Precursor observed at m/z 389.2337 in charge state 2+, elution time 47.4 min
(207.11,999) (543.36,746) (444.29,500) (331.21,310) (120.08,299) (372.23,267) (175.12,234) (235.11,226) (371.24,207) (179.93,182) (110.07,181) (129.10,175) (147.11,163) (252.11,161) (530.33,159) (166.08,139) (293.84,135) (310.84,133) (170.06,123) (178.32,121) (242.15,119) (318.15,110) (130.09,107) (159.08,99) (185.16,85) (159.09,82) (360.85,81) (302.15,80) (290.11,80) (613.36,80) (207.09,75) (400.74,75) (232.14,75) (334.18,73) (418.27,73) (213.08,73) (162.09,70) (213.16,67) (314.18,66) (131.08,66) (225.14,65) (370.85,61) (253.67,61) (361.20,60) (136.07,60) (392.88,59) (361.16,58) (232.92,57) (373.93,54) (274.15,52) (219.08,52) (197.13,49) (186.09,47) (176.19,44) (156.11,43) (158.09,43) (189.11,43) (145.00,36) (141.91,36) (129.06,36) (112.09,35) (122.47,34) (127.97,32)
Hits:
1) SFVLGVR (85%)
Mods: none
Elemental formula: C36H60N10O9
Monoisotopic mass: 776.4545 Da
Precursor mass error: -2.1 ppm
Bonds covered: 4 of 6
Termini: one end was not made by the enzyme
Fragment annotation: 112.09 imm R-NH3 | 120.08 imm F | 158.09 y(1)-NH3 | 175.12 y(1) | 185.16 internal VL-CO | 207.11 a(2) | 213.16 internal VL | 235.11 b(2) | 314.18 y(3)-NH3 | 331.21 y(3) | 334.18 b(3) | 444.29 y(4) | 543.36 y(5)

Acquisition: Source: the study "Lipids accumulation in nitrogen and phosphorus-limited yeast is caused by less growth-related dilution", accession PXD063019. Species in the dataset: Yarrowia lipolytica and Rhodotorula toruloides. Recorded for this sample: strain: IFO0880; material: cells; method: label-free data-dependent acquisition, Orbitrap Fusion Lumos. Proteolysis was carried out with trypsin. Fragmentation by HCD.